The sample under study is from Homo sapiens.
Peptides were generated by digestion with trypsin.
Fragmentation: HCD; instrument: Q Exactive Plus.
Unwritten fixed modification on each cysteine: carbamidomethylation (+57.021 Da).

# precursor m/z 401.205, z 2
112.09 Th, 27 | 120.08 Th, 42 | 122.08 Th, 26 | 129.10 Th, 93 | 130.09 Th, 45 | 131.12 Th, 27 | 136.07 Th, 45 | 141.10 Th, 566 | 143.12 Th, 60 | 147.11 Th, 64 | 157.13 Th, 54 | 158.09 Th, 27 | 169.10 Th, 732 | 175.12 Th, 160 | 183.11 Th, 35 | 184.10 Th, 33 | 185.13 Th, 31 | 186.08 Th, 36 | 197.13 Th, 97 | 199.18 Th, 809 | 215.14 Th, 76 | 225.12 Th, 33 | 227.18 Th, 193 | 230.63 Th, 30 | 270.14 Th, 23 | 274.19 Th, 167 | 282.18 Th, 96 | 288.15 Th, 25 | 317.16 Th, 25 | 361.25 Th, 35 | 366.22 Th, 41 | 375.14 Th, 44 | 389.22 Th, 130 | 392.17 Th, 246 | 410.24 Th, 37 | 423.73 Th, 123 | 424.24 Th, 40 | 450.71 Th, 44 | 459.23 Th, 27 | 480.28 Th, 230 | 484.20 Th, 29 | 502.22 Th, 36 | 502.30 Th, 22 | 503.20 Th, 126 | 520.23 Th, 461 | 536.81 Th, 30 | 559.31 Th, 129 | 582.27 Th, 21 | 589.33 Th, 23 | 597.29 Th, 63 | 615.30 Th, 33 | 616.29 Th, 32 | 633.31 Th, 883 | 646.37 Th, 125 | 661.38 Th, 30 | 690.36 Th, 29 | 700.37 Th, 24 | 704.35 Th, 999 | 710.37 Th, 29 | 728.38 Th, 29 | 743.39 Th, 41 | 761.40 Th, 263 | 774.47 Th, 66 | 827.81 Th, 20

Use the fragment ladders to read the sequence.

The neutral mass calculated from the precursor m/z 401.205 and charge 2+ is 800.395 Da.

Start at 19.018 (water plus a proton) and follow the y series from the C-terminus:
y1 175.12: +156.10 = R
y3 392.17: +217.05 = a gap that may be C(+57.02) + G (this step gives no order)
y4 520.23: +128.06 = Q
y5 633.31: +113.08 = L/I
y6 704.35: +71.04 = A
Step from the last y ion to MH+: 97.05 = P

From the N-terminus, the b series, with one proton (1.007) as its origin:
b2 169.10: +168.09 = a gap that may be A + P (this step gives no order)
b3 282.18: +113.08 = L/I
b4 410.24: +128.06 = Q
MH+ minus water minus the last b ion: 373.15 = a gap, left open

These singly charged ions give only part of the sequence: PALQ[gap 217.05]R. L = Leu or Ile.

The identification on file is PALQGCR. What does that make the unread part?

217.05: GC[+57.0215], 217.052 by calculation
Its calculated mass is 800.396 Da, and the precursor gives 800.395.

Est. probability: 0.98
Fragment assignments: 112.09 [imm. R-NH3], 141.10 [a2], 157.13 [internal-AL-CO], 158.09 [y1-NH3], 169.10 [b2], 175.12 [y1], 185.13 [internal-AL], 282.18 [b3], 317.16 [y5²⁺], 375.14 [y3-NH3], 392.17 [y3], 410.24 [b4], 502.22 [y4-H2O], 503.20 [y4-NH3], 520.23 [y4], 633.31 [y5], 704.35 [y6]